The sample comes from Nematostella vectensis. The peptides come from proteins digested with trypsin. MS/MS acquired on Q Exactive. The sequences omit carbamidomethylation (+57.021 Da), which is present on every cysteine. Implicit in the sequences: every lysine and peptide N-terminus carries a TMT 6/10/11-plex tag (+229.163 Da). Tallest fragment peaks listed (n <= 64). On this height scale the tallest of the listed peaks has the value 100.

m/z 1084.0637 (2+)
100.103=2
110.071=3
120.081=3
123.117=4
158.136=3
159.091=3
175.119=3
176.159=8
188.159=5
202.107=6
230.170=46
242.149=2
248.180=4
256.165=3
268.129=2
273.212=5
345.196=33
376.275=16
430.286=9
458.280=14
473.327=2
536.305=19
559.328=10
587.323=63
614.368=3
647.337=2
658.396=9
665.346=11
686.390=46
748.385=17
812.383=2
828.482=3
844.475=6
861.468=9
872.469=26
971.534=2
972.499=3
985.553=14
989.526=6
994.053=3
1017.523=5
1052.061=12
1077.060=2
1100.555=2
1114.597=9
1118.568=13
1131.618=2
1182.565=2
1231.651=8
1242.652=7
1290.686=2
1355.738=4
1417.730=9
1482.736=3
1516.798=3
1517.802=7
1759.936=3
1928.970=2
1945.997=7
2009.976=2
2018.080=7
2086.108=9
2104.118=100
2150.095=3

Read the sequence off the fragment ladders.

The precursor ion (m/z 1084.0637, charge 2+) has a neutral mass of 2166.113 Da.

y ions: C-terminus first, starting mass water plus a proton (19.018):
y1 376.275: +357.257 = K(+229.16)
y2 536.305: +160.030 = C(+57.02)
y3 665.346: +129.041 = E
y4 812.383: +147.037 = M(+15.99)
y? 1182.565: +370.182 = a stretch of undetermined residues
Delta mass, final y ion to intact peptide (MH+): 984.56 = a stretch of undetermined residues

The b series goes from the N-terminus, and its starting value is a proton (1.007):
b1 345.196: +344.189 = D with the terminal +229.16
b2 458.280: +113.084 = L/I
b3 587.323: +129.043 = E
b4 686.390: +99.067 = V
b5 872.469: +186.079 = W
b6 985.553: +113.084 = L/I
b7 1114.597: +129.044 = E
b8 1242.652: +128.055 = Q
b9 1355.738: +113.086 = L/I

So the match is DLEVWIEQLM(+15.99)ECK, and its mass works out to 2166.111 Da. Note that the steps do not separate L from I.

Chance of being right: 0.99
Ion assignments:
- 587.323: b3+
- 686.390: b4+
- 230.170: whole tag
- 345.196: b1+
- 872.469: b5+
- 536.305: y2+
- 748.385: y4-CH4SO+
- 376.275: y1+
- 458.280: b2+
- 985.553: b6+
- 1118.568: y7-CH4SO+
- 1052.061: precursor-CH4SO++
- 665.346: y3+
- 559.328: a3+
- 861.468: y5-CH4SO+
- 658.396: a4+
- 1417.730: y9-CH4SO+
- 430.286: a2+
- 1114.597: b7+
- 1231.651: y8-CH4SO+
- 1242.652: b8+
- 989.526: y6-CH4SO+
- 844.475: a5+
- 1355.738: b9+
- 1516.798: y10-CH4SO+
- 159.091: immonium W
- 812.383: y4+
- 647.337: y3-H2O+
- 1182.565: y7+
- 242.149: int. QL